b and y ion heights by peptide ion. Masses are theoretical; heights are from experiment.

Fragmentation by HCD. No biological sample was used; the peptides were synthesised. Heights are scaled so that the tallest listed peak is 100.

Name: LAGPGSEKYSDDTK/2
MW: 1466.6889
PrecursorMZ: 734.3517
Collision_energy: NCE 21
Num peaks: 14
147.113 4 y1
242.150 3 b3
248.160 74 y2
363.187 13 y3
565.246 5 y5
565.254 5 y10 2+
613.780 35 y11 2+
642.291 100 y12 2+
661.299 4 b13 2+
677.810 20 y13 2+
728.310 5 y6
1105.516 20 b11
1220.543 64 b12
1321.591 4 b13

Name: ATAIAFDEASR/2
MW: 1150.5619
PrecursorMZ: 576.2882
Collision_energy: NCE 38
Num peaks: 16
173.092 30 b2
175.119 26 y1
244.129 16 b3
262.151 8 y2
333.188 29 y3
357.213 8 b4
362.667 1 y6 2+
428.250 1 b5
454.727 1 y8 2+
462.231 61 y4
577.258 25 y5
724.326 51 y6
795.363 100 y7
908.447 23 y8
979.484 20 y9
1080.532 1 y10

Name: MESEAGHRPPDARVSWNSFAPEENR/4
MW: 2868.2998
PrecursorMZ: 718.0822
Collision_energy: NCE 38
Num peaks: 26
175.119 35 y1
261.090 32 b2
289.162 46 y2
322.654 16 y5 2+
348.122 4 b3
418.204 24 y3
547.247 11 y4
644.300 63 y5
715.337 27 y6
755.702 4 y19 3+
767.365 5 b14 2+
798.388 15 y21 3+
831.903 100 y14 2+
841.402 7 y22 3+
862.405 13 y7
870.413 37 y23 3+
913.427 16 y24 3+
949.437 16 y8
986.469 30 y17 2+
1004.458 8 b18 2+
1063.480 9 y9
1064.520 9 y18 2+
1161.560 7 y20 2+
1207.516 7 b11
1226.559 5 b22 2+
1336.592 6 y11

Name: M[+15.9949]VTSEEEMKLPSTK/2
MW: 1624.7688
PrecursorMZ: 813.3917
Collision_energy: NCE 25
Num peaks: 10
247.111 53 b2
348.159 32 b3
432.245 100 y4
545.329 37 y5
690.340 63 y12 2+
1062.550 28 y9
1191.593 22 y10
1194.538 45 b10
1278.625 42 y11
1379.672 50 y12

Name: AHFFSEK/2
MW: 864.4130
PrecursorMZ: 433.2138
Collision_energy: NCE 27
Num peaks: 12
147.113 29 y1
209.103 100 b2
276.155 8 y2
356.172 26 b3
363.187 25 y3
397.695 72 y6 2+
503.240 7 b4
510.256 24 y4
590.272 6 b5
657.324 100 y5
719.315 7 b6
794.383 2 y6

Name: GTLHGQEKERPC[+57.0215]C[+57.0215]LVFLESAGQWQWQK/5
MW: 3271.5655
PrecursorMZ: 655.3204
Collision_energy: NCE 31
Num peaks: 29
147.113 50 y1
159.076 15 b2
275.171 15 y2
388.198 7 y5 2+
409.219 11 b4
452.227 3 y6 2+
461.251 47 y3
480.738 3 y7 2+
516.257 5 y8 2+
518.570 11 b13 3+
556.264 38 b14 3+
568.794 3 b10 2+
589.287 66 b15 3+
594.299 4 b6
617.320 3 b11 2+
638.310 35 b16 3+
676.005 10 b17 3+
775.389 53 y5
777.351 16 b13 2+
833.402 5 b22 3+
833.893 37 b14 2+
883.427 100 b15 2+
903.447 13 y6
956.961 73 b16 2+
960.469 33 y7
1013.503 19 b17 2+
1078.025 11 b18 2+
1118.538 8 y9
1249.599 5 b22 2+

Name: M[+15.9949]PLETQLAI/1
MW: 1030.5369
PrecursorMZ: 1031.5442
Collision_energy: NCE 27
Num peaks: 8
245.095 21 b2
358.180 39 b3
487.222 75 b4
545.329 6 y5
588.270 44 b5
674.372 6 y6
716.328 75 b6
829.412 100 b7

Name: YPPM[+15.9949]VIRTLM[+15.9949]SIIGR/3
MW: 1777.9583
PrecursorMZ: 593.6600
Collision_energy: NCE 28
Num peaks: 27
175.119 1 y1
232.140 1 y2
261.123 21 b2
273.174 1 y5 2+
345.224 1 y3
346.692 1 y6 2+
358.176 1 b3
403.234 1 y7 2+
437.236 1 b7 2+
458.309 1 y4
487.760 1 b8 2+
505.212 1 b4
531.808 1 y9 2+
544.302 1 b9 2+
545.341 1 y5
604.280 1 b5
617.820 1 b10 2+
637.884 4 y11 2+
661.336 1 b11 2+
692.376 1 y6
711.402 3 y12 2+
717.364 1 b6
717.878 1 b12 2+
759.928 100 y13 2+
808.455 4 y14 2+
906.508 1 y8
974.513 1 b8